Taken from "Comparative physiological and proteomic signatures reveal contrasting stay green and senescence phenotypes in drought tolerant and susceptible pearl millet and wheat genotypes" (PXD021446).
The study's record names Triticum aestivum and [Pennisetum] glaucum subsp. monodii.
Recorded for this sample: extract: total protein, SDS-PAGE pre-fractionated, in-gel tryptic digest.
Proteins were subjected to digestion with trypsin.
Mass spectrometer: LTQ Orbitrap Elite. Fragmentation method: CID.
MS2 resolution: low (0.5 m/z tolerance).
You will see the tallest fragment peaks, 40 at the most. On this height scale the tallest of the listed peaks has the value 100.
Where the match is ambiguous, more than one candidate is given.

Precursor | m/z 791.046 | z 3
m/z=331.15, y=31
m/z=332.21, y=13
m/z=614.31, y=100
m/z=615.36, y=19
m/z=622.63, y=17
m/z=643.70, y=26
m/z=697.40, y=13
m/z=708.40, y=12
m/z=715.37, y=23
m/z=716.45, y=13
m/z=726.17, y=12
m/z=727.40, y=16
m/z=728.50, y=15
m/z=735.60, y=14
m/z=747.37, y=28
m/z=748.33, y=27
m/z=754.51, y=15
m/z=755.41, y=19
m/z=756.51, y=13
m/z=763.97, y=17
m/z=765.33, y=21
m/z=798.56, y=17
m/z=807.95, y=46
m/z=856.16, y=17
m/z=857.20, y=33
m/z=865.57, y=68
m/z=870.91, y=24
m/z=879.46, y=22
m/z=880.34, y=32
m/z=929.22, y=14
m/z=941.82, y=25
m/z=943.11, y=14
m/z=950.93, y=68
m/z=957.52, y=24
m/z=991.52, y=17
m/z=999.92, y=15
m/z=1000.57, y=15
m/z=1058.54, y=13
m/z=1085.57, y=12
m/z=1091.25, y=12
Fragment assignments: y3 +GVR (331.15); y6 +PAD (614.31); y7 +T (715.37); y10 +GQG (957.52); y11 +Q (1085.57); y14++ +RLD (735.60); y15++ +G (763.97); y18++ +K(+43.01)DS (950.93); y19++ +V (999.92); b10 (1058.54); b12++ +LD (643.70); b17++ (879.46); y7-H2O (697.40); y16-H2O++ (798.56); y6 M+1 (615.36); y7 M+1 (716.45)
Assignment: GADEVK(+43.01)DSGRLDQGQGTPADGVR (confidence 80%) / something unlisted (confidence 20%)